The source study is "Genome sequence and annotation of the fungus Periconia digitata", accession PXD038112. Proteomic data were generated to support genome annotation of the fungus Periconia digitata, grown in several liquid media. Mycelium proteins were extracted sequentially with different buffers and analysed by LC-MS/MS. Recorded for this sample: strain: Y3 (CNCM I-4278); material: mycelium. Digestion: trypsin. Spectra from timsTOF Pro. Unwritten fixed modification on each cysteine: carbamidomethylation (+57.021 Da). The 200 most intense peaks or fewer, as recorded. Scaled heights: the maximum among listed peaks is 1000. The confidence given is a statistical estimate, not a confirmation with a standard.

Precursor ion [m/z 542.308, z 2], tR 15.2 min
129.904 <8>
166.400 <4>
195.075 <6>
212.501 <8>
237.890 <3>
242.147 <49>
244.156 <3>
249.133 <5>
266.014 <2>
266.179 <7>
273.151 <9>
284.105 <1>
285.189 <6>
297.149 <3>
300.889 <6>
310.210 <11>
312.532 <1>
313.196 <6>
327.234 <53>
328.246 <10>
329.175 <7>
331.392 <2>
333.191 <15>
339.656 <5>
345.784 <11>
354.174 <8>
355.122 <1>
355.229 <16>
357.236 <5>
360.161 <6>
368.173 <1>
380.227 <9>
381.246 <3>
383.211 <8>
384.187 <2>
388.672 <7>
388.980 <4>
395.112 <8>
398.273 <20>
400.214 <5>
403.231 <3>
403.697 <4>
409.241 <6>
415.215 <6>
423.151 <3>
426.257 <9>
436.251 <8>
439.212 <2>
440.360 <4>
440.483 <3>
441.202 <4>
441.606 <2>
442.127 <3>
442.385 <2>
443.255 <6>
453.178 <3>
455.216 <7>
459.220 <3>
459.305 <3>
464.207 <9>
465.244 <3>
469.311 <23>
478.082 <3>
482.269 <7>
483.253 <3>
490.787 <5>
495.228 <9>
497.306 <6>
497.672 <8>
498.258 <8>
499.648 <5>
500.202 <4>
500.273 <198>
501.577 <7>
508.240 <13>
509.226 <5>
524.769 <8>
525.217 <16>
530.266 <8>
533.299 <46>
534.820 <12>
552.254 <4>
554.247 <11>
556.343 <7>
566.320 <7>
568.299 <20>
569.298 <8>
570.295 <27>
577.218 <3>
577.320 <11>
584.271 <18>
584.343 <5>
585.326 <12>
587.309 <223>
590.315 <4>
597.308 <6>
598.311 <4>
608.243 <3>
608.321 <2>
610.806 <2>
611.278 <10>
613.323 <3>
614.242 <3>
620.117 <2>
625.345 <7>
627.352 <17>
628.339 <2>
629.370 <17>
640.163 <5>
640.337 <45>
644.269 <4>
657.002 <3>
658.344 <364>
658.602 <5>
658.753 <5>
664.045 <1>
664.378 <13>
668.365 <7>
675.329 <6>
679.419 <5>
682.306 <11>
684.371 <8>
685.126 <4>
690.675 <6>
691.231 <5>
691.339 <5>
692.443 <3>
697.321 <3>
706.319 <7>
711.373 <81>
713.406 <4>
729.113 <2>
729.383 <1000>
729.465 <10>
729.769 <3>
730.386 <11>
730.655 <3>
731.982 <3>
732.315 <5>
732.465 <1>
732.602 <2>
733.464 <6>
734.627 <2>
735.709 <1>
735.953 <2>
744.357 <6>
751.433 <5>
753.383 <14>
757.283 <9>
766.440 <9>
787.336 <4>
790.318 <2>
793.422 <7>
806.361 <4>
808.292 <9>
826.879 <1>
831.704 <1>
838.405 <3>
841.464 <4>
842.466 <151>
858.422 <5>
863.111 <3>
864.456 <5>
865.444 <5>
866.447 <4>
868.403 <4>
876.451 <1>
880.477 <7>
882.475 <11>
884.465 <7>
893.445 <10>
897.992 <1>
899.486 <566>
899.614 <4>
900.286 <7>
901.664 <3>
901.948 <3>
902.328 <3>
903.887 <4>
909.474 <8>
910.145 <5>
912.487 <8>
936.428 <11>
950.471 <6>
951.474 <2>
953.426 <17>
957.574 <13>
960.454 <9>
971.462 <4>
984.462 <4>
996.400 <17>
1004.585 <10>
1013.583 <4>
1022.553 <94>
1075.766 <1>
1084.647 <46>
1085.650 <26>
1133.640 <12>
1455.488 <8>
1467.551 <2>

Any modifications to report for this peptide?
The answer is no.

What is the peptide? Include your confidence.
ALGIAASPAQGK - 99%

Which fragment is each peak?
b3 242.147; a4 327.234; internal-PAQG 354.174; b4 355.229; y4 403.231; a6 469.311; y5-NH3 483.253; b6 497.306; y5 500.273; p-H2O 2+ 533.299; b7-H2O 566.320; y6 587.309; y7-H2O 640.337; y7 658.344; y8-H2O 711.373; y8 729.383; y8 M+1 730.386; y9 842.466; b10 880.477; y10 899.486

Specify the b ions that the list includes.
b3, b4, b6 and b10.